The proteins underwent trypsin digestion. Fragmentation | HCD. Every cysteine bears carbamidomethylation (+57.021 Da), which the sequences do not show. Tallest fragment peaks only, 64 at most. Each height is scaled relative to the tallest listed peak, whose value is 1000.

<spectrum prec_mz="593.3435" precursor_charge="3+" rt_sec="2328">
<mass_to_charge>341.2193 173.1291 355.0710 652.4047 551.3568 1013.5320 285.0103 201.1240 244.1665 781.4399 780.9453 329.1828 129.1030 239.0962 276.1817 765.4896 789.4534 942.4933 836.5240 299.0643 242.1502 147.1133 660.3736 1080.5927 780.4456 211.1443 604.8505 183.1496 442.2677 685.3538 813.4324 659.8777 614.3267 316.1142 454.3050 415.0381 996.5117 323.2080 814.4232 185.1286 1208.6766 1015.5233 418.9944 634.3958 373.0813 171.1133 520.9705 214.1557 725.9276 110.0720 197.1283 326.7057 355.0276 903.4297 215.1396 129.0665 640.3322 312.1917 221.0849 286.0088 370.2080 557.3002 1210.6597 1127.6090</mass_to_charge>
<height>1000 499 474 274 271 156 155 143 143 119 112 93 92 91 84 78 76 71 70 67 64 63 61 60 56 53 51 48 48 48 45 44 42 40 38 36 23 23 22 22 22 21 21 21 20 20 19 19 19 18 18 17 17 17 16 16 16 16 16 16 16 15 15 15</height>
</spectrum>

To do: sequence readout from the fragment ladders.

The precursor ion (m/z 593.3435, charge 3+) has a neutral mass of 1777.009 Da.

For the y series, read from the C-terminus and start from water plus a proton (19.018):
y1 147.1133: +128.0955 = K
y2 244.1665: +97.0532 = P
y3 341.2193: +97.0528 = P
y4 454.3050: +113.0857 = L/I
y5 551.3568: +97.0518 = P
y6 652.4047: +101.0479 = T
y7 765.4896: +113.0849 = L/I
y8 836.5240: +71.0344 = A
y10 1080.5927: +244.0687 = maybe D + E, or M(+15.99) + P; order not shown
Gap from the last y ion to MH+: 697.42 = an unread stretch

With a proton (1.007) as the starting point, the b ladder from the N-terminus reads:
b2 201.1240: +200.1167 = maybe L/I + S, or T + V; order not shown
b3 329.1828: +128.0588 = Q
b4 442.2677: +113.0849 = L/I
b 942.4933: +500.2256 = an unread stretch
b 1013.5320: +71.0387 = A

Joining the ladders at b 442.2677 and y 1080.5927: 256.16 = maybe K + Q; order not shown

So far the sequence reads [200.1167 Da]QL[256.16 Da][244.0687 Da]ALTPLPPK, with masses in place of the unread parts. Leu and Ile weigh the same, so both are written L.

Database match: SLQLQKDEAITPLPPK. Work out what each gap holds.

200.1167 Da is SL, whose residues add up to 200.116.
256.16 Da is QK, whose residues add up to 256.154.
244.0687 Da is DE, whose residues add up to 244.070.
The whole peptide comes to 1776.999 Da, against 1777.009 measured.

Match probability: 99%
Assignments: y1-H2O+ 129.1030 | y1+ 147.1133 | y3++ 171.1133 | a2+ 173.1291 | PL-CO internal 183.1496 | AI internal 185.1286 | IT-H2O internal 197.1283 | b2+ 201.1240 | PL internal 211.1443 | LQ-CO internal 214.1557 | IT internal 215.1396 | LQ internal 242.1502 | y2+ 244.1665 | y5++ 276.1817 | ITP internal 312.1917 | DEA internal 316.1142 | y3-H2O+ 323.2080 | y6++ 326.7057 | b3+ 329.1828 | y3+ 341.2193 | QLQ internal 370.2080 | b4+ 442.2677 | y4+ 454.3050 | y5+ 551.3568 | y11++ 604.8505 | y6-H2O+ 634.3958 | y6+ 652.4047 | y12-H2O++ 659.8777 | y12-H2O++ 13C 660.3736 | y7+ 765.4896 | y14-H2O++ 780.4456 | y14-NH3++ 780.9453 | y14-NH3++ 13C 781.4399 | y14++ 789.4534 | y8+ 836.5240 | b8+ 942.4933 | b9-NH3+ 996.5117 | b9+ 1013.5320 | y10+ 1080.5927